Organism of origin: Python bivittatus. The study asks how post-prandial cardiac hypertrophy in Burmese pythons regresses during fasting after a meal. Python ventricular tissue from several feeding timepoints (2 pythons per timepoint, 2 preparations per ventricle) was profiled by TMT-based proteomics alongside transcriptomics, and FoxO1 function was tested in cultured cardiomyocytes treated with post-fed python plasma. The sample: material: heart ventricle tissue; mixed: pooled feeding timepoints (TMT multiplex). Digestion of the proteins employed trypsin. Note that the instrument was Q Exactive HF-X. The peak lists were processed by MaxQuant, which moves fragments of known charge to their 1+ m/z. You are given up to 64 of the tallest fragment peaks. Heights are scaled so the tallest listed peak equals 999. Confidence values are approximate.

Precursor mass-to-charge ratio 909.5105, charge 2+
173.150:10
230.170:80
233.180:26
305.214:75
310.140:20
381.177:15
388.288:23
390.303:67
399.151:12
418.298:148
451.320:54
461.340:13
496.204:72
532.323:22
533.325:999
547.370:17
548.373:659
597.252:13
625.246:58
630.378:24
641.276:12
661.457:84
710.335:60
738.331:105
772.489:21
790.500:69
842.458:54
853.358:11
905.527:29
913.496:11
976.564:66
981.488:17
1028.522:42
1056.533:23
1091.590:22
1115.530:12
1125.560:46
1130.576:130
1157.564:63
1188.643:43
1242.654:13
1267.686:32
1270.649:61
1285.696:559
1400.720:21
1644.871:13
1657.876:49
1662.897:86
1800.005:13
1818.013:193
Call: (tmtpro)-LDPPDADELPK(tmtpro)
Assignment confidence: 99%
Calculated monoisotopic mass: 1817.0068 Da
Mass error: -0.2 ppm
Explained intensity: 82%
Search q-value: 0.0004
Protein match: Aconitate hydratase, mitochondrial (ACO2, A0A9F2KV47)
Position in protein: 526-536
Taxon: Python bivittatus
Residues whose order the peaks leave open: none
Peak annotations:
* 305.214 = whole tag
* 310.140 = internal DPP
* 381.177 = internal PPDA
* 390.303 = a1
* 399.151 = internal PDAD
* 418.298 = b1
* 451.320 = y1
* 496.204 = internal PPDAD
* 533.325 = b2
* 548.373 = y2
* 625.246 = internal PPDADE
* 630.378 = b3
* 641.276 = internal PDADEL
* 661.457 = y3
* 772.489 = y4-H2O
* 790.500 = y4
* 842.458 = b5
* 905.527 = y5
* 913.496 = b6
* 976.564 = y6
* 1028.522 = b7
* 1091.590 = y7
* 1157.564 = b8
* 1188.643 = y8
* 1242.654 = a9
* 1267.686 = y9-H2O
* 1270.649 = b9
* 1285.696 = y9
* 1400.720 = y10
* 1818.013 = precursor